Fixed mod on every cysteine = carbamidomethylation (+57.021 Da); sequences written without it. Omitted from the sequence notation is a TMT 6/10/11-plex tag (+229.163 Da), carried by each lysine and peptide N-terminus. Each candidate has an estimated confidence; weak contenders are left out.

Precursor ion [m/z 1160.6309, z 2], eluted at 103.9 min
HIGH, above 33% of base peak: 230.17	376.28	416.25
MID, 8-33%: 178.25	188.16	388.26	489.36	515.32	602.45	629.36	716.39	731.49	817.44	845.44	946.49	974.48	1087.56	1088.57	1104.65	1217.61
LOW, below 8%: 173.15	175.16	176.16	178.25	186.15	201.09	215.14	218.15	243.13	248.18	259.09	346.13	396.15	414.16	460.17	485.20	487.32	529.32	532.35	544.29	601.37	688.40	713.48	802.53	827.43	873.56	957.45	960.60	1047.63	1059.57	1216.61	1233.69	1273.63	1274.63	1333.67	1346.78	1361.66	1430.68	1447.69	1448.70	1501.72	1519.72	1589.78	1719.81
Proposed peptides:
1) WVNSEEIEGSSAAELLK, 99%
Molecular formula: C97[13C]8H168N22[15N]2O34
Theoretical neutral mass: 2319.2364 Da
Error: +4.7 ppm
Explained intensity: 88%
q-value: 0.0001
Taxon: Desulfitobacterium hafniense
Order not fixed by the main ion series: none
Peak identities:
376.28 y1 +K
489.36 y2 +L
602.45 y3 +L
731.49 y4 +E
802.53 y5 +A
873.56 y6 +A
960.60 y7 +S
1047.63 y8 +S
1104.65 y9 +G
1233.69 y10 +E
1346.78 y11 +I
416.25 b1 +W
515.32 b2 +V
629.36 b3 +N
716.39 b4 +S
845.44 b5 +E
974.48 b6 +E
1087.56 b7 +I
1216.61 b8 +E
1273.63 b9 +G
1447.69 b11 +SS
1589.78 b13 +AA
713.48 y4-H2O
827.43 b5-H2O
957.45 b6-NH3
1501.72 b12-NH3
388.26 a1
487.32 a2
601.37 a3
688.40 a4
817.44 a5
946.49 a6
1059.57 a7
201.09 internal AE
215.14 internal EI-CO
243.13 internal EI
259.09 internal EE
346.13 internal SEE
460.17 internal NSEE
230.17 cleaved tag
1088.57 b7 isotope
1217.61 b8 isotope
1274.63 b9 isotope
1448.70 b11 isotope

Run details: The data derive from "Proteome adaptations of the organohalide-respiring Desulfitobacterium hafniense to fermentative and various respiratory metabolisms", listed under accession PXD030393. Taxonomy: Desulfitobacterium hafniense DCB-2. Sample conditions: strain: DCB-2; material: cells; extract: OFF-Gel peptide fraction; fraction: 01. The enzyme used for digestion was trypsin. Instrument: Orbitrap Fusion Lumos; fragmentation: HCD.